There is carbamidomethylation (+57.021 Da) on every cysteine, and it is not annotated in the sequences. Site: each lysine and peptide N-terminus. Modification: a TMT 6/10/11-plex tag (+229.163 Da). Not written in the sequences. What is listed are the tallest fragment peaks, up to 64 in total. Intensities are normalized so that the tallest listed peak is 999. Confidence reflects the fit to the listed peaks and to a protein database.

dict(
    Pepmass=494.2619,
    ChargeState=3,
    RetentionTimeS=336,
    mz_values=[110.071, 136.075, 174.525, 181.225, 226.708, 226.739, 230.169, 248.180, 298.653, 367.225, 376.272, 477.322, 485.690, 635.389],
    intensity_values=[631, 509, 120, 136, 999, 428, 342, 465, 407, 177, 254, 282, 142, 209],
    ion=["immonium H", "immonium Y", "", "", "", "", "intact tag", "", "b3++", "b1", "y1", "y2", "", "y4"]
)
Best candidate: HNDSYSATK 99%
Monoisotopic mass: 1479.7724 Da
Matched intensity: 55%
Cleavages seen: 5 of 8
Observed mass: 1479.764 Da

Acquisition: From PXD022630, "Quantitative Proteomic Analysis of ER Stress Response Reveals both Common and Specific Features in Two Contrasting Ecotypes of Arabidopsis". Species of origin: Arabidopsis thaliana. Protease: trypsin. Fragmentation by HCD; spectra measured on Q Exactive.